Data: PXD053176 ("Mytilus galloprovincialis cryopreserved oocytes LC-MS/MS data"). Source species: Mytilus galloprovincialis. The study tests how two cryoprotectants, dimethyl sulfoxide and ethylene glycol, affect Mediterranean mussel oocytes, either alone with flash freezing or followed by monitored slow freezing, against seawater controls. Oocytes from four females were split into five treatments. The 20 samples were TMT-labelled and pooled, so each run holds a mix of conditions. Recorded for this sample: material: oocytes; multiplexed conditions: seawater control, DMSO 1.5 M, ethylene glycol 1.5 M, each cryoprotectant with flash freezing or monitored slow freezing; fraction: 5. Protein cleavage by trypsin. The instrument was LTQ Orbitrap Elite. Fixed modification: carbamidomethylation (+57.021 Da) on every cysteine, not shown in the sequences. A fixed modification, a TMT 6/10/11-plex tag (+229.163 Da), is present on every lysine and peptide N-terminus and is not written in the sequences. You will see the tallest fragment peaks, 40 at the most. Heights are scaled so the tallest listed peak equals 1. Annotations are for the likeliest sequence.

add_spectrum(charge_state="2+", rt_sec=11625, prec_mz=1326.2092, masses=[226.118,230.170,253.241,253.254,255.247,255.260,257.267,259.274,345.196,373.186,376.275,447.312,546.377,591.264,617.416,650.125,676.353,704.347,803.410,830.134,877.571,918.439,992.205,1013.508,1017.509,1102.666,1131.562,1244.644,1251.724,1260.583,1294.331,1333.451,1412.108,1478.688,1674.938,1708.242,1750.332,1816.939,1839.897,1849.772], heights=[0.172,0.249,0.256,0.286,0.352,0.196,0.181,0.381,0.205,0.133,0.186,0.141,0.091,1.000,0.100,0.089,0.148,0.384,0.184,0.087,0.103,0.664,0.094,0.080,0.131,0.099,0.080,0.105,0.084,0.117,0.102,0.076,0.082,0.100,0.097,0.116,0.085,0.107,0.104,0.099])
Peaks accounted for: 376.275 (y1 +K); 447.312 (y2 +A); 546.377 (y3 +V); 617.416 (y4 +A); 877.571 (y6 +FL); 1102.666 (y8 +PQ); 345.196 (b1 +D); 591.264 (b3 +MD); 704.347 (b4 +I); 803.410 (b5 +V); 918.439 (b6 +D); 1017.509 (b7 +V); 1131.562 (b8 +N); 1260.583 (b9 +E); 1478.688 (b11 +AF); 676.353 (a4); 226.118 (internal PQ); 373.186 (internal PQF); 230.170 (cleaved tag)
Top hit: DMDIVDVNEAFAPQFLAVAK, probability 99%
Calculated mass: 2650.4082 Da | Precursor mass error: -1.6 ppm | Matched intensity: 58% | Bonds covered: 15 of 19 | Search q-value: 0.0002 | Stretches of unproven order: M2-D3, A10-F11, P13-Q14, F15-L16